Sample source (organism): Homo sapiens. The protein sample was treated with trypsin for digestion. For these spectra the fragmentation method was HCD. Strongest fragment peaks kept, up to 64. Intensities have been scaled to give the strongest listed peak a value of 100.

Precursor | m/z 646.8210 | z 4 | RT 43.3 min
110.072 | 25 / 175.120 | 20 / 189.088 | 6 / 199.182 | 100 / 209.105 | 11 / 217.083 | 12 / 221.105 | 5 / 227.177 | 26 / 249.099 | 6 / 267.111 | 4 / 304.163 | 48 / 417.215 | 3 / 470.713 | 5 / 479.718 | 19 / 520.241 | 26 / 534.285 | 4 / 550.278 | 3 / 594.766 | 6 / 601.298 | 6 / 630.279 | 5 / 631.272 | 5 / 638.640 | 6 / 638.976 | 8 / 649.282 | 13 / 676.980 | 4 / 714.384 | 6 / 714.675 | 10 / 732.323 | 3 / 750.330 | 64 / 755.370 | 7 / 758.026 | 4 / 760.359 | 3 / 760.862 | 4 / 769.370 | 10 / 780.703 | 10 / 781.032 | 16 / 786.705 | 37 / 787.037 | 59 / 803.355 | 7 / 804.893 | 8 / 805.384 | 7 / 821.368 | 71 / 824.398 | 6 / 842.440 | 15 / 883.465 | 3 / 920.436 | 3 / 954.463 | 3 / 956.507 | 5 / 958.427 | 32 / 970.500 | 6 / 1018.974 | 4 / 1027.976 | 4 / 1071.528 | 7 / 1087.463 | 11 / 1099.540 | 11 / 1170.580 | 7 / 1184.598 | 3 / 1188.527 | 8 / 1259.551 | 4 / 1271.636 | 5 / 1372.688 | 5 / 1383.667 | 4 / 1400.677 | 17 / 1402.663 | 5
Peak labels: y1 175.120, y2 304.163, y4 520.241, y5 649.282, y6 750.330, y7 821.368, y8 958.427, y8^2 479.718, y9 1087.463, y10 1188.527, y10^2 594.766, y11 1259.551, y11^2 630.279, y16^3 638.640, y17^3 676.980, y18^3 714.675, y20^3 786.705, y21^3 824.398, b2 227.177, y5-H2O 631.272, y6-H2O 732.323, y7-H2O 803.355, y8-H2O^2 470.713, a2 199.182, internal-SE-CO 189.088, internal-HA 209.105, internal-SE 217.083, internal-EH-H2O 249.099, internal-EH 267.111, imm H 110.072, y16^3 M+1 638.976, y20^3 M+1 787.037
Top candidate: IISEIN(deam)RLQQEATEHATESEER
Posterior probability: 45%
Other candidates: IISEINRLQ(deam)QEATEHATESEER, probability 30%; IISEINRLQQ(deam)EATEHATESEER, probability 25%
These differ only in where the modification sits.
Source protein: EMILIN-1 (EMILIN1, Q9Y6C2)
Residues: 685-706
Neutral mass: 2583.255 Da